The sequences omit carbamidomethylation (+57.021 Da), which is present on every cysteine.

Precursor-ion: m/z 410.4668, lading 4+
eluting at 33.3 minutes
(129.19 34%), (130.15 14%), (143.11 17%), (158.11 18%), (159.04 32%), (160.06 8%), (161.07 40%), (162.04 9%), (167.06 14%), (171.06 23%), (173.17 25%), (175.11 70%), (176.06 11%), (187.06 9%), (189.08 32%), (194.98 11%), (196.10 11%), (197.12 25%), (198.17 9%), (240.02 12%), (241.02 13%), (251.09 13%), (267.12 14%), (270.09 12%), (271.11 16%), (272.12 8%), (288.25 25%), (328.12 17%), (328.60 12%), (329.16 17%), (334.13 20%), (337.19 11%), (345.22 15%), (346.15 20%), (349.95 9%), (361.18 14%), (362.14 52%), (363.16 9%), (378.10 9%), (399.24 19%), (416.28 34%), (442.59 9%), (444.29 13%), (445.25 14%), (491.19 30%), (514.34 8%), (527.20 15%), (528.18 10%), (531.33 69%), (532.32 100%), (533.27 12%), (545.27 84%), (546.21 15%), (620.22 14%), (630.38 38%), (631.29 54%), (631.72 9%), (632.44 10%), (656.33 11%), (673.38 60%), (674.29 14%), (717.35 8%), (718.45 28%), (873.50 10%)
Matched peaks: 175.11 = y(1) +R | 288.25 = y(2) +L | 416.28 = y(3) +Q | 545.27 = y(4) +E | 673.38 = y(5) +K | 337.19 = y(5)++ | 873.50 = y(7) +SL | 631.29 = y(10)++ +EEE | 158.11 = y(1)-NH3 | 399.24 = y(3)-NH3 | 656.33 = y(5)-NH3 | 361.18 = b(3)-H2O | 362.14 = b(3)-NH3 | 491.19 = b(4)-NH3 | 620.22 = b(5)-NH3 | 363.16 = b(3)-NH3 isotope | 546.21 = y(4) isotope | 674.29 = y(5) isotope
Best candidate: QLHEEESLKEQLR
Confidence: 0.99
Elemental formula: C69H115N21O25
Error: +0.5 ppm
Explained intensity: 38%
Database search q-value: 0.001
Measured neutral mass: 1637.838 Da
Peptide ends: one end was not made by the enzyme

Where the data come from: Cleaved with trypsin. Note that fragmentation was by HCD. Expect fragment mass errors of up to 0.5 m/z.